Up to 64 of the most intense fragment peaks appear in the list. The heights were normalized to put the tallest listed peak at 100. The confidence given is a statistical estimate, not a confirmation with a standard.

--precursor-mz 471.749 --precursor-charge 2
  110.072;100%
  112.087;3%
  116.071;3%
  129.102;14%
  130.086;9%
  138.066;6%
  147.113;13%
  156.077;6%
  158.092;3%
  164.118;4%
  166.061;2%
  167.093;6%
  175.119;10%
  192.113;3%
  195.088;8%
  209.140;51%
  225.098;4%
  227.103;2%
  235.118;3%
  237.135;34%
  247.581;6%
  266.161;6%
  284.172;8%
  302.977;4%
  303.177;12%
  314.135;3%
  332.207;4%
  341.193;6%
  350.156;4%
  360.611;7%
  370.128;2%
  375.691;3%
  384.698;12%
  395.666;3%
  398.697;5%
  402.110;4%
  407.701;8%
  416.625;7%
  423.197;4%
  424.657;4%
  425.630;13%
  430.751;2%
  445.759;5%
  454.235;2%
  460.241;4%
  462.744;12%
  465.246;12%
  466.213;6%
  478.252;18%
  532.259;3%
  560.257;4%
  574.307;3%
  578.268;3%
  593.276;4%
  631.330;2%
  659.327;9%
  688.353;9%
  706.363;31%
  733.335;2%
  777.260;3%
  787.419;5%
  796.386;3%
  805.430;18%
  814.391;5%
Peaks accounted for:
imm(H)	110.072
y1-H2O	129.102
y1-NH3	130.086
y1	147.113
int. HG-CO	167.093
int. HG	195.088
a2	209.140
b2	237.135
y2-H2O	266.161
y2	284.172
b3-H2O	332.207
y3	341.193
b7^2	398.697
int. LDHG	423.197
y4-H2O	460.241
p-H2O^2	462.744
b4	465.246
y4	478.252
y5	593.276
a6	631.330
b6	659.327
y6-H2O	688.353
y6	706.363
y7-H2O	787.419
b7	796.386
y7	805.430
Plausible peptides:
#1 HVLDHGHK 0.99
Modified residues: none | Calculated monoisotopic mass: 941.4831 Da | Intensity explained: 69% | Backbone bonds with an ion: 7 of 7 | Source protein: Kininogen-1 (KNG1, P01042) | Species: Homo sapiens | Measured neutral mass: 941.483 Da | Order not shown by the fragments: none

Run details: Sample from Homo sapiens. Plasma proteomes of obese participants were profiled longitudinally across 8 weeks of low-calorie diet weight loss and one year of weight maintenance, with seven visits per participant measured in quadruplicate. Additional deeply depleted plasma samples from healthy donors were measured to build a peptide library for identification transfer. Sample conditions: material: blood plasma. Fragmentation = HCD.